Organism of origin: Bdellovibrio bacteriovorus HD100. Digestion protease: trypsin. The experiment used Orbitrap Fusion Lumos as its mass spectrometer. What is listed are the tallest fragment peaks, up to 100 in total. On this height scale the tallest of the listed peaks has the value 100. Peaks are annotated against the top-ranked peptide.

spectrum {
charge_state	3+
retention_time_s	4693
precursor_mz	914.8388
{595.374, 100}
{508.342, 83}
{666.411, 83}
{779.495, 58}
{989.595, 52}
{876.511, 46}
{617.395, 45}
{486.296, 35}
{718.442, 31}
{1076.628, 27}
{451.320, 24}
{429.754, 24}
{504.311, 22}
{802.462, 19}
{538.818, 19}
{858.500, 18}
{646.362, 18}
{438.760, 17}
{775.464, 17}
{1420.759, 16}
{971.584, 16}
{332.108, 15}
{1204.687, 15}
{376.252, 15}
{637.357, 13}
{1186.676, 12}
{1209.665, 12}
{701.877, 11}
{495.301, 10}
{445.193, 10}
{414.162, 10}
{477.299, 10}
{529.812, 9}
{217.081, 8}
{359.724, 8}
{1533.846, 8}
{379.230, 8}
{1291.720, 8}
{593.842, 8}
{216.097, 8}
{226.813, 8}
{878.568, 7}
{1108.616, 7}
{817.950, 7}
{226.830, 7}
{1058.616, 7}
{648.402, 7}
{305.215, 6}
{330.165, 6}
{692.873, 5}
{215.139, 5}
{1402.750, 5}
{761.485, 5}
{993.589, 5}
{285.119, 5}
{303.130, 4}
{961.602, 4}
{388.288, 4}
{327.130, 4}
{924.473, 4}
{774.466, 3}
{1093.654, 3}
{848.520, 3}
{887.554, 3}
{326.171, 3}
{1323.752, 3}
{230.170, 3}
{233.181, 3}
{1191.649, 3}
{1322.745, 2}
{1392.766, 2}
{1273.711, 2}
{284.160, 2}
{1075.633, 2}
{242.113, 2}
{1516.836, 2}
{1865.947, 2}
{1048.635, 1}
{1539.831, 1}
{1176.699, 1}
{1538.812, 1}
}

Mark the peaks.
451.320: y1+ +K(+304.21)
508.342: y2+ +G
595.374: y3+ +S
666.411: y4+ +A
779.495: y5+ +L
878.568: y6+ +V
993.589: y7+ +D
1108.616: y8+ +D
1209.665: y9+ +T
1322.745: y10+ +I
1538.812: y12+ +SE
376.252: b1+ +(+304.21)-A
504.311: b2+ +Q
617.395: b3+ +I
718.442: b4+ +T
775.464: b5+ +G
876.511: b6+ +T
989.595: b7+ +L
1076.628: b8+ +S
1204.687: b9+ +Q
1291.720: b10+ +S
1420.759: b11+ +E
1533.846: b12+ +I
648.402: y4-H2O+
761.485: y5-H2O+
1191.649: y9-H2O+
486.296: b2-H2O+
858.500: b6-H2O+
971.584: b7-H2O+
1058.616: b8-H2O+
1186.676: b9-H2O+
1273.711: b10-H2O+
1402.750: b11-H2O+
848.520: a6+
961.602: a7+
1048.635: a8+
1176.699: a9+
1392.766: a11+
215.139: int. IT
216.097: int. SQ
217.081: int. SE
285.119: int. SQS-H2O
303.130: int. SQS
330.165: int. SEI
332.108: int. TDD
445.193: int. ITDD
305.215: tag ion
1323.752: y10+ M+1

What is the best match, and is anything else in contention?
- (+304.21)-AQITGTLSQSEITDDVLASGK(+304.21) (confidence 99%)

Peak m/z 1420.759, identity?
m/z 1420.759 is due to b11+, that is, the first 11 residues (AQITGTLSQSE), charge 1+.

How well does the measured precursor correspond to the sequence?
Expected m/z 914.8387; deviation +0.1 ppm.